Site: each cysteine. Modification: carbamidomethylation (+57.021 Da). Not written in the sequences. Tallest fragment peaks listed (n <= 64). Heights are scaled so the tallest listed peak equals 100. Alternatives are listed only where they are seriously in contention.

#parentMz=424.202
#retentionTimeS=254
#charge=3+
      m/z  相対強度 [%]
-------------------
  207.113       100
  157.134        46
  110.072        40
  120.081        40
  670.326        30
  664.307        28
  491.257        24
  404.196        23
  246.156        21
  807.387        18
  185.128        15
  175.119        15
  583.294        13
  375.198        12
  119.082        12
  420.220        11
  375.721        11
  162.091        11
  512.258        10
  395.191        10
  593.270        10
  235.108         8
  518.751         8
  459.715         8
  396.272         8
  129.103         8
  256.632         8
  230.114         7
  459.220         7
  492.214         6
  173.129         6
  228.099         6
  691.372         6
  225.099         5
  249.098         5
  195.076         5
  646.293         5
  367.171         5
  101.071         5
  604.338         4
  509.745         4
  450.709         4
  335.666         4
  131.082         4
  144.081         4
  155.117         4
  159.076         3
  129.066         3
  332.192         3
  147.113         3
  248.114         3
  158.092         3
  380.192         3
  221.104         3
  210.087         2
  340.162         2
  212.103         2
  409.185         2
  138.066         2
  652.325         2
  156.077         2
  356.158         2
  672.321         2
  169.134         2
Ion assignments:
175.119 → y1 +R
246.156 → y2 +A
375.198 → y3 +E
512.258 → y4 +H
256.632 → y4++
583.294 → y5 +A
670.326 → y6 +S
335.666 → y6++
807.387 → y7 +H
404.196 → y7++
518.751 → y9++ +TQ
235.108 → b2 +SF
158.092 → y1-NH3
395.191 → y7-H2O++
459.220 → y8-H2O++
459.715 → y8-NH3++
509.745 → y9-H2O++
207.113 → a2
131.082 → internal SA-CO
159.076 → internal SA
212.103 → internal TQ-H2O
225.099 → internal HS
230.114 → internal TQ
367.171 → internal TQH
409.185 → internal AHEA
101.071 → immonium Q
110.072 → immonium H
120.081 → immonium F
Proposed sequence: SFTQHSAHEAR
Match probability: 99%
Other candidates: none in contention
Modifications: none
Elemental formula: C53H79N19O18
Calculated mass: 1269.5850 Da
Intensity explained: 60%
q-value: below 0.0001
Order taken from the database: S1-F2, T3-Q4

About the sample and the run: Organism of origin: Chlamydomonas reinhardtii. Experimental condition: strain: 21gr (CC-1690, mt+); genotype: wild type; material: cilia. Digestion: trypsin. For these measurements the instrument was Q Exactive HF and fragmentation was done by HCD.